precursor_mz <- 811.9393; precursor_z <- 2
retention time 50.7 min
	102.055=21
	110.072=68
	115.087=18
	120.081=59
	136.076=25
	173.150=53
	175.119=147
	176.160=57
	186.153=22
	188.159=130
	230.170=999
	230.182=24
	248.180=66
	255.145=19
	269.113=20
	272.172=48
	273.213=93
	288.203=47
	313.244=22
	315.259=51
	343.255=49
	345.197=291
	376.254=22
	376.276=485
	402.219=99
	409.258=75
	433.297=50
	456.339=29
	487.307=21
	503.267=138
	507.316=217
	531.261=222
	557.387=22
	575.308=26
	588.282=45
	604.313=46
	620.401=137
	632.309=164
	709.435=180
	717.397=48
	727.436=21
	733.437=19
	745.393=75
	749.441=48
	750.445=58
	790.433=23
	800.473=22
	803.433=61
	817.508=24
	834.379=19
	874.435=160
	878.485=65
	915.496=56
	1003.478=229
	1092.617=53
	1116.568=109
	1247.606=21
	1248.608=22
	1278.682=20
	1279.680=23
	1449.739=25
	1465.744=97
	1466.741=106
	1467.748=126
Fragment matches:
  102.06 Imm-E
  230.17 whole tag
  345.20 b1
  376.28 y1
  402.22 b2
  503.27 a3
  507.32 y2
  531.26 b3
  604.31 a4
  620.40 y3
  632.31 b4
  717.40 a5
  745.39 b5
  749.44 y4
  803.43 p-NH3²⁺
  874.44 b6
  878.49 y5
  1003.48 b7
  1092.62 y7
  1116.57 b8
  1247.61 b9
  1248.61 b9+i
  1278.68 y9
  1279.68 y9+i
Best candidate: [TMT6plex]-DGETLEELMK[TMT6plex] - 99%
Mods: a TMT 6/10/11-plex tag on the N-terminus and a TMT 6/10/11-plex tag on K10; Chemical formula: C64[13C]8H121N13[15N]2O24S; Precursor mass error: +0.1 ppm; Explained intensity: 64%; Cleavages seen: 9 of 9; From protein: Plastin-3 (Pls3, Q99K51); Position in protein: 257-266; Species: Mus musculus; Precursor neutral mass: 1621.864 Da; Order not fixed by the main ion series: none
Probably mixed in: [TMT6plex]-LLTQDDGPALVPR, 2+, precursor 812.47. Ions: y1 175.12, y2 272.17, b2 456.34, b3 557.39, y7 709.44, b5 800.47, b6 915.50

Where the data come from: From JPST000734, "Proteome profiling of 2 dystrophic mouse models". The sample was prepared from Mus musculus. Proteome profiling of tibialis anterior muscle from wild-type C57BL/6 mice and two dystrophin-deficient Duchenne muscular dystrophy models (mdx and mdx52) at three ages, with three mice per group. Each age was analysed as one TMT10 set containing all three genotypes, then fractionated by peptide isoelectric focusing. Proteins were subjected to digestion with trypsin. Acquired on Q Exactive with HCD.